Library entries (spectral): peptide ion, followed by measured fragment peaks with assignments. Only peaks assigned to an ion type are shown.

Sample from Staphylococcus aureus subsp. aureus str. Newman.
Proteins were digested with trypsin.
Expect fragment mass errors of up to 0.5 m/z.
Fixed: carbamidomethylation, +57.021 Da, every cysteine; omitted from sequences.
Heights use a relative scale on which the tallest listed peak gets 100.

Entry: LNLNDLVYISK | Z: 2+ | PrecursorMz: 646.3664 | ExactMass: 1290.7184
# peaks
200.21 (rel. int. 2) a2+
211.21 (rel. int. 2) b2-NH3+
216.14 (rel. int. 3) y2-H2O+
228.14 (rel. int. 18) b2+
234.21 (rel. int. 17) y2+
341.35 (rel. int. 7) b3+
347.28 (rel. int. 8) y3+
510.32 (rel. int. 60) y4+
532.73 (rel. int. 24) y9++
589.80 (rel. int. 30) y10++
609.49 (rel. int. 22) y5+
637.09 (rel. int. 100) precursor-H2O++
722.54 (rel. int. 18) y6+
765.49 (rel. int. 20) b7-NH3+
782.59 (rel. int. 15) b7+
837.58 (rel. int. 41) y7+
945.59 (rel. int. 10) b8+
951.55 (rel. int. 56) y8+
1040.71 (rel. int. 9) b9-H2O+
1058.70 (rel. int. 14) b9+
1064.63 (rel. int. 57) y9+
1128.68 (rel. int. 5) b10-NH3+
1178.67 (rel. int. 15) y10+
1179.61 (rel. int. 3) y10+ 13C
How sure: firm, 99%